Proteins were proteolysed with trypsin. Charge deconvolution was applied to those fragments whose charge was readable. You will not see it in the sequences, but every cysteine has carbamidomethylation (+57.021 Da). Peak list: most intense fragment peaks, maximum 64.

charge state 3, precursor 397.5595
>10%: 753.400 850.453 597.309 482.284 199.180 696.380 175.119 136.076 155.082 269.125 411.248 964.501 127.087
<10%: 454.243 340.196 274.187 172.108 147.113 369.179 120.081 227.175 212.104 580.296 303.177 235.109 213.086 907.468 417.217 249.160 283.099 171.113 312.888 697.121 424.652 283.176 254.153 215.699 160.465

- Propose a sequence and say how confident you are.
  ILGGPGVDAHVR, very high

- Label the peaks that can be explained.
  127.087 is int GP-CO | 155.082 is int GP | 171.113 is int LG | 175.119 is y(1) | 199.180 is a(2) | 212.104 is int GGP | 227.175 is b(2) | 269.125 is int GGPG | 274.187 is y(2) | 369.179 is int PGVD | 411.248 is y(3) | 417.217 is y(8)-NH3++ | 454.243 is y(9)++ | 482.284 is y(4) | 597.309 is y(5) | 696.380 is y(6) | 753.400 is y(7) | 850.453 is y(8) | 907.468 is y(9) | 964.501 is y(10)